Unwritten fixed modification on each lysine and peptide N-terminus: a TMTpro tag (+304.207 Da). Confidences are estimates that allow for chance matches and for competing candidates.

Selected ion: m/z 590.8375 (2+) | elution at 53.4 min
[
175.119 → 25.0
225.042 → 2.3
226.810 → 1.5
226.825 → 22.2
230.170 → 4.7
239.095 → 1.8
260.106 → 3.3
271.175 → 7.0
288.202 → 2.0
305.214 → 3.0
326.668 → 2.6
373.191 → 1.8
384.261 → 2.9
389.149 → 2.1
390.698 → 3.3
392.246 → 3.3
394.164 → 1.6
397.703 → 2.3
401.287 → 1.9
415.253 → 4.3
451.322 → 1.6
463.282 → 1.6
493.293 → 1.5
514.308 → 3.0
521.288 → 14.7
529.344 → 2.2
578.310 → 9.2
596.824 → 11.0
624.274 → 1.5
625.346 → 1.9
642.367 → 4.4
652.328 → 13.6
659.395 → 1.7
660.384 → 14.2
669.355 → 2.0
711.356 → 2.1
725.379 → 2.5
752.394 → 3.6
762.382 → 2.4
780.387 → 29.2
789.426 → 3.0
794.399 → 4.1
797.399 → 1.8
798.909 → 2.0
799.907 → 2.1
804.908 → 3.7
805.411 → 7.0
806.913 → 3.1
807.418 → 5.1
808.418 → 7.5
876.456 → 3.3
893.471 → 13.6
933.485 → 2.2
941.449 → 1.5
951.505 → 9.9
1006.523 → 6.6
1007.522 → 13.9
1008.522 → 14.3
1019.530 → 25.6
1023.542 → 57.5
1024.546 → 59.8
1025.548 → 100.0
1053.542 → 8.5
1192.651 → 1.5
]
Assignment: SEMQIIR
Match confidence: 0.99
Formula: C44[13C]7H90N12[15N]2O15S; Calculated monoisotopic mass: 1179.6606 Da; Share of listed intensity explained: 25%; Bond coverage: 6 of 6; Neutral mass: 1179.660 Da; Residues the ladder does not order: none
Fragment annotation:
y1: 175.12
y2-NH3: 271.18
y2: 288.20
intact tag: 305.21
MQI internal: 373.19
y3-NH3: 384.26
EMQ internal: 389.15
b1: 392.25
y3: 401.29
a2: 493.29
b2: 521.29
y4: 529.34
b3: 652.33
y5: 660.38
a4: 752.39
b4-H2O: 762.38
b4: 780.39
y6: 789.43
b5: 893.47

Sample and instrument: The protein sample was treated with trypsin for digestion. Acquired on Orbitrap Fusion Lumos.